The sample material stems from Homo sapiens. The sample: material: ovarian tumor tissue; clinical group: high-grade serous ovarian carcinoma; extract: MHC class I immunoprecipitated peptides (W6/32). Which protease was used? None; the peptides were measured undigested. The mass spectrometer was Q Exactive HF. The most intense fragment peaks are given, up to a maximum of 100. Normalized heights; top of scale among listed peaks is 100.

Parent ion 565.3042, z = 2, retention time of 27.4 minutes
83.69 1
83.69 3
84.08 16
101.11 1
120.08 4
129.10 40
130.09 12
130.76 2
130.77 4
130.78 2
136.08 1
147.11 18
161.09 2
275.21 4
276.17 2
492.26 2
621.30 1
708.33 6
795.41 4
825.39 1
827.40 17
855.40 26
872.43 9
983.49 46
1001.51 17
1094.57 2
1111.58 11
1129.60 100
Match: STFRESFKK
Confidence: confident, 99%
Mods: none; Chemical formula: C51H80N14O15; Mass error: +1.0 ppm; Matched intensity: 83%; Cleavages seen: 5 of 8; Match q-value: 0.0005; From protein: Nuclear autoantigen Sp-100 (SP100, P23497); Position in protein: 389-397; Organism: Homo sapiens; Order not fixed by the main ion series: S1-R4
Fragment assignments: y1 = 147.11 | y2 = 275.21 | b4 = 492.26 | b5 = 621.30 | b6 = 708.33 | b7 = 855.40 | b8 = 983.49 | y1-H2O = 129.10 | y1-NH3 = 130.09 | a2 = 161.09 | a7 = 827.40 | prec = 1129.60 | imm. K-NH3 = 84.08 | imm. K = 101.11 | imm. F = 120.08